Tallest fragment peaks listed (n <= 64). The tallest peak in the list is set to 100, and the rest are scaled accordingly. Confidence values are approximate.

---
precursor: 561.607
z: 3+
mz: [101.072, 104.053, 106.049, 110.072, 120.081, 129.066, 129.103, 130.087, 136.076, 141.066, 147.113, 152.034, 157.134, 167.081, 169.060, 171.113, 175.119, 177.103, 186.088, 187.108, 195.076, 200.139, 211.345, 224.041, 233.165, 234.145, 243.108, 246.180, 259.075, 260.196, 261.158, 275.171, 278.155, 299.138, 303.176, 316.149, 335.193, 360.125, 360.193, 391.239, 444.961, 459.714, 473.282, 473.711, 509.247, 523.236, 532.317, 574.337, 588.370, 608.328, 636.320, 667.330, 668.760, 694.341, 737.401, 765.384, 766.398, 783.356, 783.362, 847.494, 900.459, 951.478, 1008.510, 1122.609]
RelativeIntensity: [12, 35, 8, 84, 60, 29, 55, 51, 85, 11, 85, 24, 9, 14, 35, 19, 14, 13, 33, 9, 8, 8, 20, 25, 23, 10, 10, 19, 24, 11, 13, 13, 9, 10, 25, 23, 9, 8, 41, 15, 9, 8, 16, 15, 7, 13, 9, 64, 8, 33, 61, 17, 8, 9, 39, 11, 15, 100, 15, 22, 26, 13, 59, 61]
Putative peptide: GRHDGLM[Oxidation]YYTIGQR
Certainty: 99%
Modifications: oxidation on M7 | Formula: C72H111N23O22S | Calculated mass: 1681.7995 Da | Explained intensity: 40% | Bonds covered: 9 of 13 | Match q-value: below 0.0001
Annotated peaks:
ion	m/z
b_7	783.36
Imm-Y	136.08
Imm-H	110.07
y_5	574.34
b_6	636.32
y_3	360.19
y_6	737.40
Imm-M	104.05
a_6	608.33
y_7	900.46
y_2	303.18
y_4	473.28
b_8++	473.71
y_1	175.12
b_5	523.24
Imm-Q	101.07

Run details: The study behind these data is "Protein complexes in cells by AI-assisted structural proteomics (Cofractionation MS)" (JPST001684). Organism: Bacillus subtilis subsp. subtilis str. 168. The proteins underwent trypsin digestion. Source instrument: Q Exactive.